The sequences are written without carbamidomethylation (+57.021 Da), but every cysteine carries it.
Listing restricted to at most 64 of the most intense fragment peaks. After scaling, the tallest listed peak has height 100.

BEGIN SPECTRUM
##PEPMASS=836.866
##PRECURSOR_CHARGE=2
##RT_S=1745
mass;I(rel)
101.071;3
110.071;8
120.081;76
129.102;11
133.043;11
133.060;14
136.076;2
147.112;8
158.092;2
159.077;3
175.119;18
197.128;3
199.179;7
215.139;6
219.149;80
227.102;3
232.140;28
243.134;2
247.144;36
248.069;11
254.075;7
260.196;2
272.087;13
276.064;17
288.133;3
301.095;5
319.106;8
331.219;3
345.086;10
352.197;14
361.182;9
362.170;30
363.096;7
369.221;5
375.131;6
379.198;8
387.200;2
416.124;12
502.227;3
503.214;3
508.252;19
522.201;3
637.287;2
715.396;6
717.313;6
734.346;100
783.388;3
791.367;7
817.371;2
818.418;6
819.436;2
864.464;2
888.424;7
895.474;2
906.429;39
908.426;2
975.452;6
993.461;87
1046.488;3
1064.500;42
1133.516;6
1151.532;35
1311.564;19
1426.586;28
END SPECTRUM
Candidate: FVDCSASATPEFEGR
Confidence: 0.99
Monoisotopic mass: 1671.7199 Da; Intensity explained: 82%; From protein: Exosome complex component RRP42 (EXOSC7, Q15024); Position in protein: 82-96; Observed mass: 1671.717 Da
What each peak is: 120.08 = Imm-F | 133.04 = Imm-C(cam) | 158.09 = y1-NH3 | 159.08 = SA internal | 175.12 = y1 | 219.15 = a2 | 227.10 = PE internal | 232.14 = y2 | 247.14 = b2 | 248.07 = CS internal | 276.06 = DC internal | 301.10 = CSA-H2O internal | 319.11 = CSA internal | 345.09 = DCS-H2O internal | 361.18 = y3 | 362.17 = b3 | 363.10 = DCS internal | 375.13 = VDC internal | 503.21 = PEFE internal | 508.25 = y4 | 522.20 = b4 | 637.29 = y5 | 717.31 = y6-NH3 | 734.35 = y6 | 888.42 = y8-H2O | 906.43 = y8 | 975.45 = y9-H2O | 993.46 = y9 | 1046.49 = y10-H2O | 1064.50 = y10 | 1133.52 = y11-H2O | 1151.53 = y11 | 1311.56 = y12 | 1426.59 = y13

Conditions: The sample originates from Homo sapiens. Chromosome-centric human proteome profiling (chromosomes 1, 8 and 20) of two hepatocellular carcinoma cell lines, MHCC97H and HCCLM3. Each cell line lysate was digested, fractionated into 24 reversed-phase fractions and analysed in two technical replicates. Recorded for this sample: run type: fraction series; strain: HCCLM3; material: cells; health: hepatocellular carcinoma; method: Q Exactive, data-dependent LC-MS/MS. Fragmentation type: HCD.